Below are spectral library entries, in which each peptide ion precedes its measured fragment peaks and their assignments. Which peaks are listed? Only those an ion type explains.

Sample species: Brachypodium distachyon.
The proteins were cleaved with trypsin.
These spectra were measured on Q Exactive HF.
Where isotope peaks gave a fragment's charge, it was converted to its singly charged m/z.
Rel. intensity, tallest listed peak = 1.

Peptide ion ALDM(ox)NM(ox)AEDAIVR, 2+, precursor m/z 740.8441
mz[157.133]=0.53 <a2>;mz[158.092]=0.10 <y1-NH3>;mz[175.119]=0.94 <y1>;mz[185.128]=0.30 <b2>;mz[257.159]=0.21 <y2-NH3>
mz[274.187]=0.48 <y2>;mz[300.155]=0.29 <b3>;mz[377.110]=0.10 <internal-DM(ox)N>;mz[387.268]=0.19 <y3>;mz[458.308]=0.30 <y4>
mz[573.332]=0.30 <y5>;mz[702.378]=0.59 <y6>;mz[773.413]=1.00 <y7>;mz[920.440]=0.22 <y8>;mz[1034.494]=0.25 <y9>
Match confidence: almost certain, 99%

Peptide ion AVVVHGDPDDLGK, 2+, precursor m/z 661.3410
mz[110.072]=0.37 <immonium H>;mz[129.102]=0.59 <y1-H2O>;mz[130.086]=0.08 <y1-NH3>;mz[143.118]=0.21 <a2>;mz[147.113]=0.24 <y1>
mz[167.093]=0.17 <internal-HG-CO>;mz[171.113]=0.47 <b2>;mz[186.124]=0.10 <y2-H2O>;mz[195.088]=0.68 <internal-HG>;mz[204.134]=0.42 <y2>
mz[209.140]=0.06 <internal-VH-CO>;mz[237.135]=0.10 <internal-VH>;mz[270.181]=0.74 <b3>;mz[310.114]=0.16 <internal-HGD>;mz[317.218]=0.28 <y3>
mz[328.115]=0.06 <internal-DPD>;mz[369.249]=0.06 <b4>;mz[409.184]=0.07 <internal-VHGD>;mz[432.246]=0.15 <y4>;mz[478.315]=0.07 <a5>
mz[506.309]=0.15 <b5>;mz[644.327]=0.91 <y6>;mz[678.358]=0.25 <b7>;mz[816.375]=0.41 <y8>;mz[953.432]=1.00 <y9>
mz[1005.461]=0.22 <b10>;mz[1052.503]=0.32 <y10>;mz[1151.572]=0.09 <y11>
Match confidence: almost certain, 99%

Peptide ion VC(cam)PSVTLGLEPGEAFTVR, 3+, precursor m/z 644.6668
mz[120.081]=0.12 <immonium F>;mz[143.118]=0.45 <internal-LG-CO>;mz[155.082]=0.11 <internal-PG>;mz[171.113]=0.21 <internal-LG>;mz[175.119]=0.27 <y1>
mz[215.138]=0.12 <internal-TL>;mz[243.134]=0.12 <internal-LE>;mz[260.106]=0.28 <b2>;mz[284.124]=0.10 <internal-EPG>;mz[355.161]=0.08 <internal-PGEA>
mz[357.224]=0.49 <y3-H2O>;mz[426.181]=0.07 <b4-H2O>;mz[522.305]=0.06 <y4>;mz[575.331]=0.06 <y5-H2O>;mz[593.339]=0.15 <y5>
mz[626.295]=0.11 <b6-H2O>;mz[722.382]=0.09 <y6>;mz[761.398]=0.10 <y7-H2O>;mz[779.410]=0.16 <y7>;mz[814.416]=0.24 <b8>
mz[858.447]=0.60 <y8-H2O>;mz[876.458]=1.00 <y8>;mz[1005.514]=0.09 <y9>;mz[1056.550]=0.07 <b10>;mz[1288.675]=0.22 <y12>
Match confidence: almost certain, 99%